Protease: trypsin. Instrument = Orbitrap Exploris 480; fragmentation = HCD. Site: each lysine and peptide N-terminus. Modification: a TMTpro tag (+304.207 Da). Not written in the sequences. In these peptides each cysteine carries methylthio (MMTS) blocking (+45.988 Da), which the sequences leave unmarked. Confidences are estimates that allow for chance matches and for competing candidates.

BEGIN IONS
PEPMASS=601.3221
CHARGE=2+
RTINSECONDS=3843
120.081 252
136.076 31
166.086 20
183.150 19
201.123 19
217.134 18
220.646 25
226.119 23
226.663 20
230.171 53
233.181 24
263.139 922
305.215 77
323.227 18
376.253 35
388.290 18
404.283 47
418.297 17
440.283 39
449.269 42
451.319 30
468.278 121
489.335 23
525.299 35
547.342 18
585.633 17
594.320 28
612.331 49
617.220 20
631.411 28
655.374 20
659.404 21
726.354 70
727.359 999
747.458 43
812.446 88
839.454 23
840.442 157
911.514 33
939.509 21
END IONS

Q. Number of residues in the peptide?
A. 8 residues.

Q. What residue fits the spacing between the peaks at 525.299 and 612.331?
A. The separation is 87.032, consistent with serine (S) at residue mass 87.032.

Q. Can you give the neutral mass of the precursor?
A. 1200.630 Da. Working: subtract the proton mass 1.00728 from the m/z, then multiply by 2.

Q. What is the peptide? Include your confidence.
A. YGSDIVPF - 99%

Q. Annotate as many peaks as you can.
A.
- 120.08: imm. F
- 136.08: imm. Y
- 166.09: y1
- 263.14: y2
- 305.22: whole tag
- 440.28: a1
- 468.28: b1
- 525.30: b2
- 594.32: b3-H2O
- 612.33: b3
- 727.36: b4
- 812.45: a5
- 840.44: b5
- 911.51: a6
- 939.51: b6

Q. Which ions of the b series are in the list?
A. b1, b2, b3, b4, b5 and b6.